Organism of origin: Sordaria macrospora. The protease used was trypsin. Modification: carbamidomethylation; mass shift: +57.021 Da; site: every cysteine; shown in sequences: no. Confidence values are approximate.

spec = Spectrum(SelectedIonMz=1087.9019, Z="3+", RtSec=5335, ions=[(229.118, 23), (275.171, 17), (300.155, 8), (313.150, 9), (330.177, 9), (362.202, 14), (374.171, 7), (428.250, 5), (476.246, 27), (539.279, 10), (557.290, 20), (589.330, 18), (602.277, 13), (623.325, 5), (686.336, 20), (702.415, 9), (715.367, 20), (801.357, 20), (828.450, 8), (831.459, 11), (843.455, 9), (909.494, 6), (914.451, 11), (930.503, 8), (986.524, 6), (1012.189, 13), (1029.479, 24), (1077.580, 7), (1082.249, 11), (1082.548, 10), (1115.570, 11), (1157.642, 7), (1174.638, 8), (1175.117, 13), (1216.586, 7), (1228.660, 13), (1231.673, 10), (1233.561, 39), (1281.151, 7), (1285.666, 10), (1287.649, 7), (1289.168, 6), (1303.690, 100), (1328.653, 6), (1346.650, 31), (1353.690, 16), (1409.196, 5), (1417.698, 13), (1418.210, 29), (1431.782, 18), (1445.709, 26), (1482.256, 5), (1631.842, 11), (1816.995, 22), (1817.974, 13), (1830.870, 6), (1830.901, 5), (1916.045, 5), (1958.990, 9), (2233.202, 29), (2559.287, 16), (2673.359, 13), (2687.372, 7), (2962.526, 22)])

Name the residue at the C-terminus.
That is glutamine (Q).

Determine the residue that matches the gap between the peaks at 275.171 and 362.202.
Delta = 87.031; match: serine (S) (residue mass 87.032).

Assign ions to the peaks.
275.171	y(2)
362.202	y(3)
476.246	y(4)
589.330	y(5)
702.415	y(6)
831.459	y(7)
1077.580	y(9)
1303.690	y(11)
1431.782	y(12)
1816.995	y(17)
1916.045	y(18)
2233.202	y(21)
1174.638	y(22)++
2962.526	y(27)
229.118	b(2)
300.155	b(3)
428.250	b(4)
557.290	b(5)
686.336	b(6)
801.357	b(7)
914.451	b(8)
1029.479	b(9)
1233.561	b(11)
1346.650	b(12)
1445.709	b(13)
1830.901	b(18)
1958.990	b(19)
2673.359	b(25)
1285.666	y(11)-H2O
843.455	y(15)-NH3++
2559.287	y(24)-NH3
2687.372	y(25)-H2O
1409.196	y(26)-NH3++
539.279	b(5)-H2O
1328.653	b(12)-H2O
330.177	int. NSK
374.171	int. PEF
602.277	int. PEFVE
715.367	int. PEFVEI

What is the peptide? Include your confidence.
DLAKEEDIDGFLVGGASLKPEFVEIINSKQ (almost certain)

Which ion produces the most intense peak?
The ion at m/z 1303.690 is y(11), corresponding to the last 11 residues (PEFVEIINSKQ), charge 1+.

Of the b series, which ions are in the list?
b2, b3, b4, b5, b6, b7, b8, b9, b11, b12, b13, b18, b19 and b25.